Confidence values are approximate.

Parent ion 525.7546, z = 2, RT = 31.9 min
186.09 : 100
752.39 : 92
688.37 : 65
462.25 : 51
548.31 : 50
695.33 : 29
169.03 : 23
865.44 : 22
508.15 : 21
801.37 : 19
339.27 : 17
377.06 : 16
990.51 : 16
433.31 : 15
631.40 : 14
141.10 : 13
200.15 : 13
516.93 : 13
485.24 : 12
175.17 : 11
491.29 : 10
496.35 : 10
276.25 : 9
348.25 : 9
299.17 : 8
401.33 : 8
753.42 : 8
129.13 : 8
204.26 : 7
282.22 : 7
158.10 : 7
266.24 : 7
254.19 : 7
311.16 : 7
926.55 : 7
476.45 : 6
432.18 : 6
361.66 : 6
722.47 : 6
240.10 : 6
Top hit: ANLGM(+15.99)GNTTR
How sure: almost certain
Modified residues: oxidation on M5 | Molecular formula: C40H71N15O16S | Precursor mass error: +2.1 ppm | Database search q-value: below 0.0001 | Taxon: Salmonella phage
Assignments:
b2-NH3	169.03
y1	175.17
b2	186.09
y2	276.25
b3-NH3	282.22
b3	299.17
b4-NH3 or y6-H2O(2+)	339.27
y6(2+)	348.25
y3 or y7(2+)	377.06
y8(2+)	433.31
b5-H2O	485.24
y4	491.29
precursor-H2O(2+)	516.93
y5	548.31
y6	695.33
y7	752.39
y7 13C	753.42
y8	865.44

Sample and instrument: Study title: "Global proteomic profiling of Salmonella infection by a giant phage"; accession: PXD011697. This sample is of Salmonella phage SPN3US origin. Sample details: material: cells; medium: M9CA medium with glucose. Peptides were generated by digestion with trypsin. Spectrometer: Orbitrap Fusion Lumos. Fragment masses are of low resolution, good to about 0.5 m/z.